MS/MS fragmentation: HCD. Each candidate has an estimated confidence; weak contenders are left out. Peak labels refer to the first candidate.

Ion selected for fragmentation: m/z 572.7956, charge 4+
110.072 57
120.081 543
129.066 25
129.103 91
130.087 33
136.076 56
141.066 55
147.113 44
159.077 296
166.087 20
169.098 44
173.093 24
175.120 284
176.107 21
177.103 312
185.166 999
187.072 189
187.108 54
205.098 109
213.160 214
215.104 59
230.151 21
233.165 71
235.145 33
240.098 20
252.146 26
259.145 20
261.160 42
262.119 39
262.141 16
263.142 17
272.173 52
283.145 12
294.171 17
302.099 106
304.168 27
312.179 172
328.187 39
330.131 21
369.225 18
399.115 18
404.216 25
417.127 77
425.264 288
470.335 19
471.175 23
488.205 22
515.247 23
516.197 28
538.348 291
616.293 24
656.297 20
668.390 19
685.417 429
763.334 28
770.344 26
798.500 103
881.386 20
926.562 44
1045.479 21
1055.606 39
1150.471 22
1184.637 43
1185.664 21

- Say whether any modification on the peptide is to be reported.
  Yes, report oxidation on M8.

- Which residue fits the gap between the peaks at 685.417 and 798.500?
  With a residue mass of 113.084, leucine or isoleucine (L/I) matches the gap of 113.083.

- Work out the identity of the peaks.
  175.120 y1
312.179 y2
425.264 y3
538.348 y4
685.417 y5
798.500 y6
926.562 y7
1055.606 y8
1184.637 y9
213.160 b2
328.187 b3
294.171 y2-H2O
668.390 y5-NH3
185.166 a2
159.077 internal DA-CO
187.072 internal DA
187.108 internal VD-CO
215.104 internal VD
230.151 internal TK
233.165 internal IF-CO
261.160 internal IF
302.099 internal DAD
330.131 internal DDV
417.127 internal DADD
515.247 internal KEEQ
110.072 immonium H
120.081 immonium F

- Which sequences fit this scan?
  LVDADDVM[+15.9949]TKEEQIFLLHR, probability 99%

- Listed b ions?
  b2 and b3.

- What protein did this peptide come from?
  Parathyroid hormone/parathyroid hormone-related peptide receptor (PTH1R, Q03431), residues 25 to 43.